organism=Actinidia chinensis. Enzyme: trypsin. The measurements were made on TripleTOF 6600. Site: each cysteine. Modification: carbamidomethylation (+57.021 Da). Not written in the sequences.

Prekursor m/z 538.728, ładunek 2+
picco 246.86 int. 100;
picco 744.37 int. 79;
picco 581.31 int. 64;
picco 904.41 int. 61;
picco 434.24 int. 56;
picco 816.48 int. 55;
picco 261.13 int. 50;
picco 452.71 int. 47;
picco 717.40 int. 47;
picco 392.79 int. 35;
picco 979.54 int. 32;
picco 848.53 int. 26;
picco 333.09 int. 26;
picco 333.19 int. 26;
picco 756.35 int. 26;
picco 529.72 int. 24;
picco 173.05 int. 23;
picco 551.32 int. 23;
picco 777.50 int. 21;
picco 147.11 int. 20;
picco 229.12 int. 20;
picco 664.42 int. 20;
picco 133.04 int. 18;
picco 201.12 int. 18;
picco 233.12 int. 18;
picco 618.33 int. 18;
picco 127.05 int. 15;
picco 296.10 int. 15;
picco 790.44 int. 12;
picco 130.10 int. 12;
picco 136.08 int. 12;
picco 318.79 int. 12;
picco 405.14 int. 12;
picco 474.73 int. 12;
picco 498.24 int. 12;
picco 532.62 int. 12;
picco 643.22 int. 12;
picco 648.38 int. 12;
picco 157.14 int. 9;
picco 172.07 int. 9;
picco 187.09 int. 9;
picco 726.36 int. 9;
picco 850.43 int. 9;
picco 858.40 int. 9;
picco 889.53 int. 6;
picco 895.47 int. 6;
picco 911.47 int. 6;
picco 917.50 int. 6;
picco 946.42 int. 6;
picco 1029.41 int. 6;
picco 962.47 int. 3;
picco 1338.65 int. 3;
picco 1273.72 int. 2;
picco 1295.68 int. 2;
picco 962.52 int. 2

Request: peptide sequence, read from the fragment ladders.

The precursor appears at m/z 538.728 with charge 2+; its neutral mass is 1075.441 Da.

For the y series, read from the C-terminus and start from water plus a proton (19.018):
y1 147.11: +128.09 = K
y2 333.19: +186.08 = W
y3 434.24: +101.05 = T
y4 581.31: +147.07 = F
y5 744.37: +163.06 = Y
y6 904.41: +160.04 = C(+57.02)
How far from the last y ion to MH+? 172.04 = a gap that may be D + G (this step gives no order)

b-ion ladder, read starting at the N-terminus, from a single proton (1.007):
b2 173.05: +172.04 = a gap that may be D + G (this step gives no order)
b3 333.09: +160.04 = C(+57.02)
b5 643.22: +310.13 = a gap that may be F + Y (this step gives no order)
Going from the last b ion to the whole peptide (MH+ minus water): 415.22 = unidentified residues

Putting the steps together: [172.04]CYFTWK. This is not a full sequence.

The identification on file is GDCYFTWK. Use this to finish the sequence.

GD accounts for the 172.04 gap (calc. 172.048).
Its calculated mass is 1075.443 Da, and the precursor gives 1075.441.

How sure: 99%
Annotated peaks:
744.37: y5
581.31: y4
904.41: y6
434.24: y3
452.71: y6^2
333.09: b3
333.19: y2
529.72: precursor-18^2
173.05: b2
147.11: y1
133.04: imm C(cam)
136.08: imm Y
643.22: b5
726.36: y5-18